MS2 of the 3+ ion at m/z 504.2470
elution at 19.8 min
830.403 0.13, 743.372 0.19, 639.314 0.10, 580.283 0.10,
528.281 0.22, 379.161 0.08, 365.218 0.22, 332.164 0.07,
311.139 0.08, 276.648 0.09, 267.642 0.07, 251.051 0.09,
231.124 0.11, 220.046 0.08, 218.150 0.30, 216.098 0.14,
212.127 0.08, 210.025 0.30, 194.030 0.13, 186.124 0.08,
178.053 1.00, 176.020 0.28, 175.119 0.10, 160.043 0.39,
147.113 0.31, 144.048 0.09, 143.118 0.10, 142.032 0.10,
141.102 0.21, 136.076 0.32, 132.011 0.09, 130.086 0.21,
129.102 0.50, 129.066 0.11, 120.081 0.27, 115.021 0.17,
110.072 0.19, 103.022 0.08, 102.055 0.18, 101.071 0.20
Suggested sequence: (+57.02)-KHGAETSSQYFAK (moderate, 65%); or KH(+57.02)GAETSSQYFAK (very weak, 15%); or K(+57.02)HGAETSSQYFAK (very weak, 5%)
The doubt is over which residue is modified.
Measured neutral mass: 1509.719 Da
Labelled peaks (first sequence):
y1-H2O	129.10
immonium Y	136.08
y1	147.11
y2	218.15
immonium F	120.08
y4	528.28
y3	365.22
y1-NH3	130.09
immonium Q	101.07
y6	743.37
immonium H	110.07
immonium E	102.06
y7	830.40
b5	580.28
y5-NH3	639.31
internal-SQY	379.16
b1	186.12
b6-H2O++	332.16

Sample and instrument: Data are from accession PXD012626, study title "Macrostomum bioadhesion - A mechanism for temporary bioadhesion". Organism of origin: Macrostomum lignano. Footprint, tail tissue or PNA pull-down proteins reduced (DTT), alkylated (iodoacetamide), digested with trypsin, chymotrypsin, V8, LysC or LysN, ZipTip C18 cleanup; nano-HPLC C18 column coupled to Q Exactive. Protease: trypsin. Instrument and fragmentation method: Q Exactive, HCD.